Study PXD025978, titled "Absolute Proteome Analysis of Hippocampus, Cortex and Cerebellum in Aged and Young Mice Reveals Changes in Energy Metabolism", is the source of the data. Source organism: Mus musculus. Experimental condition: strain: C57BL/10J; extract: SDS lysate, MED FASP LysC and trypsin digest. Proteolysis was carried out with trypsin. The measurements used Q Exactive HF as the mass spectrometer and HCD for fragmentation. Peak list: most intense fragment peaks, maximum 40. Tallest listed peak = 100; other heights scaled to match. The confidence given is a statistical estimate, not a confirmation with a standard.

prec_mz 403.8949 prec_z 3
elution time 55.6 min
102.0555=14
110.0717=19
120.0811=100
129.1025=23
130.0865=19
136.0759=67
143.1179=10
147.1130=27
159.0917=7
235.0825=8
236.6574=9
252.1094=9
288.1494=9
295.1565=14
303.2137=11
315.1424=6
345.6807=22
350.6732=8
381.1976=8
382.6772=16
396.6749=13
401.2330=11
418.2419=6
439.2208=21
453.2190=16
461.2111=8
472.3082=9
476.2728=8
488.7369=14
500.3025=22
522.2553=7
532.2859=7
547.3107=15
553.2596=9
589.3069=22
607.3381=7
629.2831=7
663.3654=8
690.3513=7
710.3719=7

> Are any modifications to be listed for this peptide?
No.

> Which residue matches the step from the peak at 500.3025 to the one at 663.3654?
The separation is 163.0629, consistent with tyrosine (Y) at residue mass 163.0633.

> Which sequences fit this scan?
MRLVYADTIK (prob. 0.99)

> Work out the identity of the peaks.
| m/z | ion |
|---|---|
| 129.1025 | y1-H2O |
| 130.0865 | y1-NH3 |
| 136.0759 | immonium Y |
| 147.1130 | y1 |
| 288.1494 | b2 |
| 401.2330 | b3 |
| 472.3082 | a4 |
| 476.2728 | y4 |
| 500.3025 | b4 |
| 532.2859 | b9++ |
| 547.3107 | y5 |
| 663.3654 | b5 |
| 710.3719 | y6 |
Likely co-fragmented peptide: GDYHRYLAEFATGNDRK, charge 5, m/z 403.40; its peaks: y2 303.2137, y3 418.2419, y5 589.3069, b5 629.2831, y6 690.3513